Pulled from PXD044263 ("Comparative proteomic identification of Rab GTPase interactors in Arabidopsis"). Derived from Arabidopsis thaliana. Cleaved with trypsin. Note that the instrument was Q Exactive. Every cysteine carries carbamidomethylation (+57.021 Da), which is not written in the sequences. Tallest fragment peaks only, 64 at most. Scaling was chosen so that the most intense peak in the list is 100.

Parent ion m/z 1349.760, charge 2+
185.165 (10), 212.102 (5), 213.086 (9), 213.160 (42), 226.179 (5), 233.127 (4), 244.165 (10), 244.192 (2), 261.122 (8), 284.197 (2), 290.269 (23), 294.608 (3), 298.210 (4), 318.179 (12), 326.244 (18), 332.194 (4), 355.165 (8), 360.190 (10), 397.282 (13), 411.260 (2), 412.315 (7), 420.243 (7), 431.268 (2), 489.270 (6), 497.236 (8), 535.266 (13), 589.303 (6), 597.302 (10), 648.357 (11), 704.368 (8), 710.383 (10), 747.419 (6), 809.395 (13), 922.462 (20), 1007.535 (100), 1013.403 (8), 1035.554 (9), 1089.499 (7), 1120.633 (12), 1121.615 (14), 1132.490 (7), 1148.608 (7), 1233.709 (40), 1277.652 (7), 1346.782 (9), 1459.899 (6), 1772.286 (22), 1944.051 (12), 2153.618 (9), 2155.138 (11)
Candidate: VLIAFPDPNSGQLILLPYVLDSSVK [99%]
Modifications: none | Calculated mass: 2697.4993 Da | Share of listed intensity explained: 59% | Backbone bonds with an ion: 13 of 24 | Precursor neutral mass: 2697.505 Da | Order not shown by the fragments: V1-L2, P6-Q12, P17-Y18, S22-K25
Assigned peaks:
- 185.165: a2
- 212.102: internal PN
- 213.086: internal PD
- 213.160: b2
- 233.127: internal PY-CO
- 261.122: internal PY
- 298.210: internal LIA
- 326.244: b3
- 332.194: internal IAF
- 360.190: internal PYV
- 397.282: b4
- 420.243: y4
- 535.266: y5
- 597.302: internal PNSGQL
- 648.357: y6
- 747.419: y7
- 1007.535: y9
- 1120.633: y10
- 1233.709: y11
- 1346.782: y12
- 1459.899: y13
- 2155.138: y20